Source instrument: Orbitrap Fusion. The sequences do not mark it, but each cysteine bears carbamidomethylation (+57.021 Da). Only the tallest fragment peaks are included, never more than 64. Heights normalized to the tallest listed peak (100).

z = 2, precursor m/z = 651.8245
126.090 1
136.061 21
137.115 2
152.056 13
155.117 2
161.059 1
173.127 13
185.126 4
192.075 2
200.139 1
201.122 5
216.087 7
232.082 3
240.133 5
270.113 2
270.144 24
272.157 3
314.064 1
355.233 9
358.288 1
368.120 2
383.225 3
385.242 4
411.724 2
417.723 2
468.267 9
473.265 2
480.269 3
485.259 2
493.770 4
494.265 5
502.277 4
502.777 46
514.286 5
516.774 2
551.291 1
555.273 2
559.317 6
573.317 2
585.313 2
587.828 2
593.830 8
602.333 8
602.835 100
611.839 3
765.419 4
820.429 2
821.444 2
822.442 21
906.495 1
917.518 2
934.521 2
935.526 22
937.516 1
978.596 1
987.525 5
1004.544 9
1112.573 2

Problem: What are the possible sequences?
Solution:
1. SLS(ph)LGDK(+8)EISR(+10): confident

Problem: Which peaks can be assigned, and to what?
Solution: {"y1": 185.126, "y2": 272.157, "y3": 385.242, "y4": 514.286, "y6": 765.419, "y7": 822.442, "y7^2": 411.724, "y8": 935.526, "y8^2": 468.267, "b2": 201.122, "b3": 368.120, "y8-18": 917.518, "y9-98": 1004.544, "y9-98^2": 502.777, "y10-98^2": 559.317, "b3-98": 270.144, "b6-98": 555.273, "b8-98": 820.429, "a2": 173.127, "precursor-98^2": 602.835, "int. DK(+8)EI": 494.265, "b8-98 M+1": 821.444}